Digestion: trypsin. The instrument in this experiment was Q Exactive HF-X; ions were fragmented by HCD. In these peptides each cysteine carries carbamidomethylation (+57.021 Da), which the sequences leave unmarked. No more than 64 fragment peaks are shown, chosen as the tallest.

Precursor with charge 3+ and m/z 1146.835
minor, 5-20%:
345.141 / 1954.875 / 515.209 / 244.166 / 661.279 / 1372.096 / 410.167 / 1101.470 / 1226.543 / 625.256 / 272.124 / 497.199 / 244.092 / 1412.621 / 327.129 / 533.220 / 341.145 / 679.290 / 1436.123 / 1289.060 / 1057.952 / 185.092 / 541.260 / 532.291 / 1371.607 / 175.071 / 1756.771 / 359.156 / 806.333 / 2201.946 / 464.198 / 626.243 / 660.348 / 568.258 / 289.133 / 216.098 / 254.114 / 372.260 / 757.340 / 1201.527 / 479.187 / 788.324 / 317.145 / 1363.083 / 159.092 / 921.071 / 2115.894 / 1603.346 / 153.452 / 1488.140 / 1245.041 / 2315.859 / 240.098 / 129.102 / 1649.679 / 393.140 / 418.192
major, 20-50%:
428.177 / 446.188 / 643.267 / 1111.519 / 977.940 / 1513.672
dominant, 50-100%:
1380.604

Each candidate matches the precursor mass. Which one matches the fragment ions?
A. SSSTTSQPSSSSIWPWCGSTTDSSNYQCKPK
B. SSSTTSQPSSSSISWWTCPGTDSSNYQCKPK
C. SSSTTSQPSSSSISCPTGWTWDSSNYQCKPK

C, peptide SSSTTSQPSSSSISCPTGWTWDSSNYQCKPK.

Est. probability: 99%
Marked peaks: y2 +PK at 244.166 | y3 +K at 372.260 | y4 +C at 532.291 | y5 +Q at 660.348 | y9 at 1111.519 | y10 +D at 1226.543 | y11 +W at 1412.621 | y12 +T at 1513.672 | y12^2+ at 757.340 | y14 +GW at 1756.771 | y16 +PT at 1954.875 | y16^2+ at 977.940 | y17^2+ +C at 1057.952 | y18 +S at 2201.946 | y18^2+ at 1101.470 | y20^2+ +SI at 1201.527 | y21^2+ +S at 1245.041 | y24^2+ +PSS at 1380.604 | y26^2+ +SQ at 1488.140 | b2 +SS at 175.071 | b5 +STT at 464.198 | b7 +SQ at 679.290 | y1-H2O at 129.102 | y24-H2O^2+ at 1371.607 | y24-NH3^2+ at 1372.096 | y25-NH3^2+ at 1436.123 | b3-H2O at 244.092 | b4-H2O at 345.141 | b5-H2O at 446.188 | b6-H2O at 533.220 | b7-H2O at 661.279 | int PS at 185.092 | int SQ at 216.098 | int PSS-H2O at 254.114 | int PSS at 272.124 | int CK at 289.133 | int TSQ at 317.145 | int PSSS at 359.156 | int TTSQ at 418.192 | imm. W at 159.092